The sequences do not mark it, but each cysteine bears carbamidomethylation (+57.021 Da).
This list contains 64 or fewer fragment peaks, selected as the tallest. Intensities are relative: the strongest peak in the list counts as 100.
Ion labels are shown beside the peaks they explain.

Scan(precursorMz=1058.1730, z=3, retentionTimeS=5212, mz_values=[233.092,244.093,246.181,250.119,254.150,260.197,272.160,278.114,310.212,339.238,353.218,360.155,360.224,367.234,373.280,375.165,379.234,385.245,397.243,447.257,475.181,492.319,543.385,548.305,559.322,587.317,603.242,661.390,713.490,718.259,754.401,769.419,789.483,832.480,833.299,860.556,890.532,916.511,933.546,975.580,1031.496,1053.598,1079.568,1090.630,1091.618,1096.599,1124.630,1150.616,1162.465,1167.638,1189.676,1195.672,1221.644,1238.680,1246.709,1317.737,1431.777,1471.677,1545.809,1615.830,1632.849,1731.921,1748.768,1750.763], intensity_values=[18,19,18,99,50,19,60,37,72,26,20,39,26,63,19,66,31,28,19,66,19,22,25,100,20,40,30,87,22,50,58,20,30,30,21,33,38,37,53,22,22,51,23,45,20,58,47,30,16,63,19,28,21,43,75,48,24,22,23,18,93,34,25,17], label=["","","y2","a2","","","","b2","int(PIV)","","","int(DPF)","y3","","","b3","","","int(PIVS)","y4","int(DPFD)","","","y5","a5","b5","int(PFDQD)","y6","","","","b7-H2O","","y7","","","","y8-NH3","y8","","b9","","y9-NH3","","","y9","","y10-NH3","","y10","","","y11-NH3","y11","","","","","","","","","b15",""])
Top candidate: NYPIVSIEDPFDQDDWAAYTK[Carbamyl]LTSNVK
Assignment confidence: high
Could also be: nothing close
Mods: carbamylation on K21
Monoisotopic mass: 3171.5037 Da
Share of listed intensity explained: 48%
Backbone bonds with an ion: 15 of 26
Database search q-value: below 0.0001
Observed mass: 3171.497 Da
Order not shown by the fragments: N1-Y2, I4-V5, S6-D9, P10-D15, V26-K27

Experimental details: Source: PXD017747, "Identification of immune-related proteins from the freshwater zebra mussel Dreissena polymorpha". Taxonomy: Dreissena polymorpha. Proteins were digested with trypsin. The data come from Q Exactive HF.